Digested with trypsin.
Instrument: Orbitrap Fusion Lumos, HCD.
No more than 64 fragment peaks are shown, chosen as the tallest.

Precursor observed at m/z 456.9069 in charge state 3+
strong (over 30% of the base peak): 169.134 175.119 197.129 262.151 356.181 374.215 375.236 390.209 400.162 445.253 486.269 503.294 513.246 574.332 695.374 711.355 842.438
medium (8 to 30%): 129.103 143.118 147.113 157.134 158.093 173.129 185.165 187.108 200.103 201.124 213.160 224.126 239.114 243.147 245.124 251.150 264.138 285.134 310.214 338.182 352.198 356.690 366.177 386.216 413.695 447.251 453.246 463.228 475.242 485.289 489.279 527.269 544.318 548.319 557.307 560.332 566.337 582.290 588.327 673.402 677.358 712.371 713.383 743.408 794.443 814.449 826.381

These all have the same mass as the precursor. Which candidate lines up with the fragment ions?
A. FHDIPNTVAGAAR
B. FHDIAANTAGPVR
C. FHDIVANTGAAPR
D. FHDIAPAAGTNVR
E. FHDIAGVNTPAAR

A fits best. b and y ion matches: 7 for A, 4 for B, 4 for C, 5 for D and 4 for E.

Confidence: 0.99
Peak labels: 175.12 = y1 | 374.22 = y4 | 445.25 = y5 | 544.32 = y6 | 285.13 = b2 | 400.16 = b3 | 513.25 = b4 | 158.09 = y1-NH3
Probable co-eluting peptide: LTHTLEVAQISR [z=3] - 262.15 = y2 | 352.20 = b3 | 375.24 = y3 | 453.25 = b4 | 503.29 = y4 | 574.33 = y5 | 673.40 = y6 | 695.37 = b6 | 794.44 = b7